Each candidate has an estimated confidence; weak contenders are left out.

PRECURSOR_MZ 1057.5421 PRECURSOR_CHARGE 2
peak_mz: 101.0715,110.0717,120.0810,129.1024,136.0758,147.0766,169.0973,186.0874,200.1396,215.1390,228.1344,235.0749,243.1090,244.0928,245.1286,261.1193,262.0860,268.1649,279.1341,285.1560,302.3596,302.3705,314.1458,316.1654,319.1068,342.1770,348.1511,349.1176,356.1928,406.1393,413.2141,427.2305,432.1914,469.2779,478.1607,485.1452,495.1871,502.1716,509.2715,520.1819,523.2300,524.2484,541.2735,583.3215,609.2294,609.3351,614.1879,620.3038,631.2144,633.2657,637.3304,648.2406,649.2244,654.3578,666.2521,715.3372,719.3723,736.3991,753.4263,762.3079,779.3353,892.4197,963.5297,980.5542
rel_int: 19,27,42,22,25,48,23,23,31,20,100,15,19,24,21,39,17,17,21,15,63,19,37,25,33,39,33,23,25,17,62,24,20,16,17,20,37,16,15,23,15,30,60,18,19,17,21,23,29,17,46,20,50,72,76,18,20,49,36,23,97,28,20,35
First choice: NLNAQIVNLNQIIGNM(ox)SNQ (prob. 99%)
Modified residues: oxidation on M16
Elemental formula: C87H148N28O31S
Calculated monoisotopic mass: 2113.0586 Da
Precursor mass error: +5.2 ppm
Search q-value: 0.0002
Residues the ladder does not order: N1-L2, N8-L9, N10-Q11
Annotated peaks:
147.0766: y1
261.1193: y2
348.1511: y3
495.1871: y4
609.2294: y5
666.2521: y6
779.3353: y7
892.4197: y8
228.1344: b2
342.1770: b3
413.2141: b4
541.2735: b5
654.3578: b6
753.4263: b7
980.5542: b9
243.1090: y2-H2O
244.0928: y2-NH3
478.1607: y4-NH3
648.2406: y6-H2O
649.2244: y6-NH3
715.3372: y7-CH4SO
762.3079: y7-NH3
524.2484: b5-NH3
637.3304: b6-NH3
736.3991: b7-NH3
963.5297: b9-NH3
200.1396: a2
186.0874: int. NA
235.0749: int. M(ox)S
262.0860: int. NM(ox)
285.1560: int. IGN
314.1458: int. NAQ
319.1068: int. GNM(ox)
349.1176: int. NM(ox)S
356.1928: int. LNQ
406.1393: int. GNM(ox)S
427.2305: int. LNAQ
432.1914: int. IGNM(ox)
469.2779: int. LNQI
101.0715: Imm-Q

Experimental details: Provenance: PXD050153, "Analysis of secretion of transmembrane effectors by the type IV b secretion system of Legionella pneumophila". The sample was taken from Legionella pneumophila. Peptides were generated by digestion with trypsin. Instrument and fragmentation method: Q Exactive, HCD.